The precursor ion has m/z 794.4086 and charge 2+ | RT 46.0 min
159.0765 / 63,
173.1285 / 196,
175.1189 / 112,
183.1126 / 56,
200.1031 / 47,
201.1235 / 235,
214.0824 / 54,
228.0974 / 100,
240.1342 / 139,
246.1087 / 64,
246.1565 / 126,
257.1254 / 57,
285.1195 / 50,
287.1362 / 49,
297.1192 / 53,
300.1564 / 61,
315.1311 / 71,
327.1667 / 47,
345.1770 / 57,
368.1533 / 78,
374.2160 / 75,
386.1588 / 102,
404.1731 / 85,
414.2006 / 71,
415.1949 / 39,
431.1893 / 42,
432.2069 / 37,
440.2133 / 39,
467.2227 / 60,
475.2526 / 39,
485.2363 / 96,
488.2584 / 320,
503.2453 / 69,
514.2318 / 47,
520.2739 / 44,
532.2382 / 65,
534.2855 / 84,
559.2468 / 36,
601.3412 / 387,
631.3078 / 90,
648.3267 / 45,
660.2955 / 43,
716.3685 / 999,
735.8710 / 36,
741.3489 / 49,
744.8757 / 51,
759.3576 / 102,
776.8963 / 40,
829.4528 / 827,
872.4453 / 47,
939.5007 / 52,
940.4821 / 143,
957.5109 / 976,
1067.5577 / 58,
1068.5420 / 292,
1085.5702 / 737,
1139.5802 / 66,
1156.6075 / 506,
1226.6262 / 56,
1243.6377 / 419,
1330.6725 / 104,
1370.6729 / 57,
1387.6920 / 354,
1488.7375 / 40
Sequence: VTGSSAQQIDINQAR
Est. probability: 99%
Modified residues: none
Formula: C64H110N22O25
Bonds covered: 14 of 14
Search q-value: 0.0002
Protein match: SEA domain-containing protein (RvY_16129-2, A0A1D1VXD7)
Location: 97-111
Species: Ramazzottius varieornatus
Precursor neutral mass: 1586.803 Da
Order taken from the database: none
Identified fragments: 716.3685: y(6), 957.5109: y(8), 829.4528: y(7), 1085.5702: y(9), 1156.6075: y(10), 1243.6377: y(11), 601.3412: y(5), 1387.6920: y(13), 488.2584: y(4), 1068.5420: y(9)-NH3, 201.1235: b(2), 173.1285: a(2), 940.4821: y(8)-NH3, 240.1342: b(3)-H2O, 246.1565: y(2), 175.1189: y(1), 1330.6725: y(12), 759.3576: b(8), 228.0974: TGS-H2O internal, 485.2363: b(6)-H2O, 631.3078: b(7), 534.2855: y(9)-H2O++, 374.2160: y(3), 414.2006: b(5)-H2O, 503.2453: b(6), 1139.5802: y(10)-NH3, 246.1087: TGS internal, 159.0765: TG internal, 1067.5577: y(9)-H2O, 345.1770: b(4), 257.1254: QQ internal, 1370.6729: y(13)-NH3, 183.1126: b(2)-H2O, 939.5007: y(8)-H2O, 744.8757: y(14)++, 287.1362: SAQ internal, 741.3489: b(8)-H2O, 872.4453: b(9), 327.1667: b(4)-H2O, 200.1031: AQ internal, 1488.7375: y(14), 415.1949: SAQQ internal, 475.2526: a(6), 432.2069: b(5), 735.8710: y(14)-H2O++

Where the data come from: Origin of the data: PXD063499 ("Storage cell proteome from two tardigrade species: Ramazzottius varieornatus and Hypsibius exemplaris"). Species listed for the study: Ramazzottius varieornatus and Hypsibius exemplaris. Conditions of this sample: material: storage cells; treatment: starved 48 h. Protease used: trypsin. Acquisition: HCD on Orbitrap Exploris 480.